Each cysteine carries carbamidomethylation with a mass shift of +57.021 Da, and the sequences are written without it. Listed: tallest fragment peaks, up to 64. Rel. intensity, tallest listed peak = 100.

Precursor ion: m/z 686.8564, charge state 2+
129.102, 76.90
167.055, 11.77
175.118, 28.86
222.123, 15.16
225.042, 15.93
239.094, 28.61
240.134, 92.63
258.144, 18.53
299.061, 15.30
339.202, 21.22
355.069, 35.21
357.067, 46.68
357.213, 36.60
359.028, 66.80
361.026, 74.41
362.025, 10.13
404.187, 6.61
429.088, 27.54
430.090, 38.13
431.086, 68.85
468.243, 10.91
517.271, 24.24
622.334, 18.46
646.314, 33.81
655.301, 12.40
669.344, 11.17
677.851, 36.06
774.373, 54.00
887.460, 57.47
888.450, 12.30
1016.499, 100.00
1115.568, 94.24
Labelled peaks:
175.118,y1
240.134,b2-18
258.144,b2
339.202,b3-18
357.213,b3
404.187,y3
468.243,b4-18
517.271,y4
622.334,y10^2
646.314,y5
677.851,parent-18^2
774.373,y6
887.460,y7
1016.499,y8
1115.568,y9
Best candidate: EKVELQELNDR (very strong, 99%)
Modified residues: none
Molecular formula: C57H97N17O22
Monoisotopic mass: 1371.6994 Da
Mass error: -0.8 ppm
Backbone bonds with an ion: 9 of 10
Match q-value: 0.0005
Measured neutral mass: 1371.698 Da
Residues the ladder does not order: N9-D10

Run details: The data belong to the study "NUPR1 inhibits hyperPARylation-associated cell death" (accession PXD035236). The sample under study is from Homo sapiens. Experimental condition: strain: MiaPaCa-2; material: cell lysate immunoprecipitate; genotype: Flag-NUPR1 overexpression; treatment: control (complete DMEM); time: 24 h; extract: anti-Flag immunoprecipitation. Digest: trypsin. Instrument: Q Exactive Plus; fragmentation: HCD.